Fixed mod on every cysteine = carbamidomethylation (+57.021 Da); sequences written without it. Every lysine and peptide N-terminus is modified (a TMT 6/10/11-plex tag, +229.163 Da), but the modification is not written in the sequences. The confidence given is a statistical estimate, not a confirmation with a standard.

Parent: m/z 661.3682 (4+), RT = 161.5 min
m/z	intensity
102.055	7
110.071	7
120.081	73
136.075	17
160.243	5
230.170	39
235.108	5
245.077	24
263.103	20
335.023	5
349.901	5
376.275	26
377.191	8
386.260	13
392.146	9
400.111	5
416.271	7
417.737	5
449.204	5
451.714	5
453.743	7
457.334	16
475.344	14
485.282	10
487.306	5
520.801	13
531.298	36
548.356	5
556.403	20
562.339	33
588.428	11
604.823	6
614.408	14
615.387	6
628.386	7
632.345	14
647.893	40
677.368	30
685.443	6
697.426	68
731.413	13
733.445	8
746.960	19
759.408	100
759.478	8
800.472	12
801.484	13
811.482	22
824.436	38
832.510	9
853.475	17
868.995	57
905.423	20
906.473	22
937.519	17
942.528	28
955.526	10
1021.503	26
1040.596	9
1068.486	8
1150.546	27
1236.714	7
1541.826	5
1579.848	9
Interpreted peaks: 562.339 [y3 +KEG] | 677.368 [y4 +D] | 824.436 [y5 +F] | 937.519 [y6 +I] | 647.893 [y7++ +K] | 697.426 [y8++ +V] | 746.960 [y9++ +V] | 811.482 [y10++ +E] | 868.995 [y11++ +D] | 942.528 [y12++ +F] | 416.271 [b2 +SV] | 531.298 [b3 +D] | 759.408 [b5 +EV] | 906.473 [b6 +F] | 1021.503 [b7 +D] | 1150.546 [b8 +E] | 853.475 [b11++ +VVK] | 731.413 [a5] | 235.108 [int. FD-CO] | 245.077 [int. DE] | 263.103 [int. FD] | 392.146 [int. FDE] | 457.334 [int. VK] | 487.306 [int. KE] | 556.403 [int. VVK] | 685.443 [int. EVVK] | 733.445 [int. KIFD] | 102.055 [imm. E] | 120.081 [imm. F] | 230.170 [tag ion]
Proposed sequence: SVDEVFDEVVKIFDKEG (99%)
Formula: C112[13C]12H195N22[15N]3O37
Explained intensity: 72%
Bond coverage: 12 of 16
Protein's organism: Felis catus
Neutral mass: 2641.444 Da

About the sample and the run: Organism(s): Felis catus. Conditions of this sample: material: kidney medulla. Digested with trypsin. The measurements were made on Orbitrap Fusion Lumos.